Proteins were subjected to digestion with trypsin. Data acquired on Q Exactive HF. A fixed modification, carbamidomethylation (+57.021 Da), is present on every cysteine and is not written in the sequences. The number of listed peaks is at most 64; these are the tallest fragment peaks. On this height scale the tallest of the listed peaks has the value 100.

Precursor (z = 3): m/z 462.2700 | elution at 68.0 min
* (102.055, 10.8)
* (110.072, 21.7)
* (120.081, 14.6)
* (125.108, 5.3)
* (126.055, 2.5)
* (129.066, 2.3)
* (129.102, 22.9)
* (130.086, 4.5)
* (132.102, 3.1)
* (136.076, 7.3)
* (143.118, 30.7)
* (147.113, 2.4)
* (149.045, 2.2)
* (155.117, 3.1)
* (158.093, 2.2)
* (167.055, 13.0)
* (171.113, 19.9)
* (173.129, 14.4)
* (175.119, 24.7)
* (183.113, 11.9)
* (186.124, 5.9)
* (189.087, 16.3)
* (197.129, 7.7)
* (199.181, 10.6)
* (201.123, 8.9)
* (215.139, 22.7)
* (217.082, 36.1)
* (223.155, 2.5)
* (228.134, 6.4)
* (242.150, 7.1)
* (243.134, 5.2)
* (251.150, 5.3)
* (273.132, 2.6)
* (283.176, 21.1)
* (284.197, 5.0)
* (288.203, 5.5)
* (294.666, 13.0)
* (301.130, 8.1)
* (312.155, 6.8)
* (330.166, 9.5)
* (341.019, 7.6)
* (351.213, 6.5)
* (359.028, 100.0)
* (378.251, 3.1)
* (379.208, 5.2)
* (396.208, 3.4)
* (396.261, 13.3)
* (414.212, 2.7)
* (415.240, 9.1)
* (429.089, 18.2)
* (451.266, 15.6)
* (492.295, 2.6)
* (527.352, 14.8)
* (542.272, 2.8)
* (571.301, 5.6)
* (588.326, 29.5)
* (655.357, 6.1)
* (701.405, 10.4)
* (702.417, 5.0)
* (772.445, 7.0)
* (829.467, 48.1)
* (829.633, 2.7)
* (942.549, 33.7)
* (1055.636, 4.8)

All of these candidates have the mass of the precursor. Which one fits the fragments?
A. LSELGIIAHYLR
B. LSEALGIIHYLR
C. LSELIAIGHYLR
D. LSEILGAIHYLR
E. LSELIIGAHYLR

LSEILGAIHYLR, candidate D.

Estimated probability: 99%
Matched peaks:
829.467	y7
942.549	y8
588.326	y4
175.119	y1
110.072	immonium H
451.266	y3
173.129	a2
294.666	y4++
183.113	b2-H2O
102.055	immonium E
701.405	y5
330.166	b3
415.240	y7++
201.123	b2
136.076	immonium Y
242.150	internal LGA
772.445	y6
312.155	b3-H2O
571.301	y4-NH3
288.203	y2
379.208	internal GAIH
284.197	internal ILG
1055.636	y9
414.212	internal IHY
158.093	y1-NH3